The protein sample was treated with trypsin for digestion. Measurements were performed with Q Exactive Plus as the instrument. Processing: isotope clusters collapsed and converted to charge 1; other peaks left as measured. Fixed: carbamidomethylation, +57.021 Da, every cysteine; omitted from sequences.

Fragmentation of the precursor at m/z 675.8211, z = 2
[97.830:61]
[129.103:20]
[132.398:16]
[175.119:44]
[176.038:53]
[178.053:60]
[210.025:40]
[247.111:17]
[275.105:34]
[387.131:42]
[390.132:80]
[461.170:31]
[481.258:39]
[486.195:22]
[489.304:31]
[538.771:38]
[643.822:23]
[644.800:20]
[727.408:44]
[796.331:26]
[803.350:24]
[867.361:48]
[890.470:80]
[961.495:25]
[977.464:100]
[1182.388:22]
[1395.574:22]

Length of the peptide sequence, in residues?
A total of 11 residues.

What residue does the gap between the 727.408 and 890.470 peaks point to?
The peaks are 163.062 apart, matching tyrosine (Y) with residue mass 163.063.

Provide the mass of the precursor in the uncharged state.
1349.628 Da, the result of (m/z minus 1.00728) times 2.

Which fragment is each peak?
489.30 (y4+), 727.41 (y6+ +TH), 890.47 (y7+ +Y), 481.26 (y8++ +A), 538.77 (y9++ +D), 176.04 (b1+ +[+27.9949]-M[+15.9949]), 275.11 (b2+ +V), 390.13 (b3+ +D), 461.17 (b4+ +A), 129.10 (y1-H2O+), 247.11 (a2+), 643.82 (p-CH4SO++)

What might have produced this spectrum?
[+27.9949]-M[+15.9949]VDAYTHIQTK
Reliability: 90%

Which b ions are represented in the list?
b1, b2, b3 and b4.

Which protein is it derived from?
Thioredoxin peroxidase (SAMN05444388_106147, A0A1M5Q1A2), residues 173 to 183; number of other genes with the same peptide: 1.